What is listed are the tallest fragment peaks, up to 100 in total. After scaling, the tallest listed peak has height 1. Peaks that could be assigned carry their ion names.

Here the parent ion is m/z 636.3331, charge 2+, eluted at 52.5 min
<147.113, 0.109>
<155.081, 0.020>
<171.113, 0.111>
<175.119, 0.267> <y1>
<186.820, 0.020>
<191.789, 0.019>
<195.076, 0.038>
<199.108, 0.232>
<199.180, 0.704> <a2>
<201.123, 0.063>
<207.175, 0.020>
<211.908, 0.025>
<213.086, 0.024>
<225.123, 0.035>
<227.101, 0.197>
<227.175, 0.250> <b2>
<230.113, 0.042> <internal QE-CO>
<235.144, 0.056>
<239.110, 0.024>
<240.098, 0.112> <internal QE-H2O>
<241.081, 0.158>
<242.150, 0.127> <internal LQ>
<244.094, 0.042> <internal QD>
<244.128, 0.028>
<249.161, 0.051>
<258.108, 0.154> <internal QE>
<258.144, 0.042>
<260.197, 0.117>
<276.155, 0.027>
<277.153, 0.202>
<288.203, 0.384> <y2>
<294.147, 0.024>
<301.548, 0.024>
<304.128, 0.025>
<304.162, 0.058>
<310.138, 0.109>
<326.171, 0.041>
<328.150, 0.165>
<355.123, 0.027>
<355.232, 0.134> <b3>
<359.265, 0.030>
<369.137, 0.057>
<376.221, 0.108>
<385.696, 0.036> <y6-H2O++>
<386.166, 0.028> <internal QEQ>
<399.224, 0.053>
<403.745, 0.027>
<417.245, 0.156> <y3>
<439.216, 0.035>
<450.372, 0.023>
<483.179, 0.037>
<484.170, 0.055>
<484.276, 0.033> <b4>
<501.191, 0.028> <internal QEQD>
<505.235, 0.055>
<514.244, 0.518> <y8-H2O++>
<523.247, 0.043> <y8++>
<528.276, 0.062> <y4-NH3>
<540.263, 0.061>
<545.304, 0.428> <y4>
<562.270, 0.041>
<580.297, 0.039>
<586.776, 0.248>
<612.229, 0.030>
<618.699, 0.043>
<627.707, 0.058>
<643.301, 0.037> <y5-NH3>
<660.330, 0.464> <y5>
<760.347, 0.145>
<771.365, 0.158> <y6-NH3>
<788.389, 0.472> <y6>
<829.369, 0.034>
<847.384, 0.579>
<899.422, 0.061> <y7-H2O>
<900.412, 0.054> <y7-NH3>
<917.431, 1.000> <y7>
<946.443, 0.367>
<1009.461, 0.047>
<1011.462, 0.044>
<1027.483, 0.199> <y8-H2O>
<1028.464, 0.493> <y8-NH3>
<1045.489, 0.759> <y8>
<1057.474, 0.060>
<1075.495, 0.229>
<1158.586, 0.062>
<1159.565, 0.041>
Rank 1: LLQEQDQELR - 0.99
Modified residues: none
Chemical formula: C53H90N16O20
Precursor mass error: -0.1 ppm
Matched intensity: 61%
Bond coverage: 8 of 9
From protein: Protein regulator of cytokinesis 1 (Prc1, A0A8I6APJ5)
Residues whose order the peaks leave open: none
Apparently also in the isolation window: TPEVSGYTYEK/2 at m/z 637.30, with 147.11 y1 | 199.11 b2 | 276.16 y2 | 328.15 b3 | 439.22 y3 | 540.26 y4 | 760.35 y6 | 847.38 y7 | 1075.50 y9

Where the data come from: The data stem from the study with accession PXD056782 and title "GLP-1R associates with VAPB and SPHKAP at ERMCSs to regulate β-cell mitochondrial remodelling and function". In terms of species, the sample is from Rattus norvegicus. Anti-FLAG bead pull-down of SNAP/FLAG-hGLP-1R from INS-1 832/3 lysates; on-bead trypsin digestion in 1 M urea, C18 desalting; nano-LC on 75 cm C18 column, 90 min gradient; Q Exactive positive-mode DDA top-12 HCD. Digestion was done with trypsin. Instrument: Q Exactive, HCD.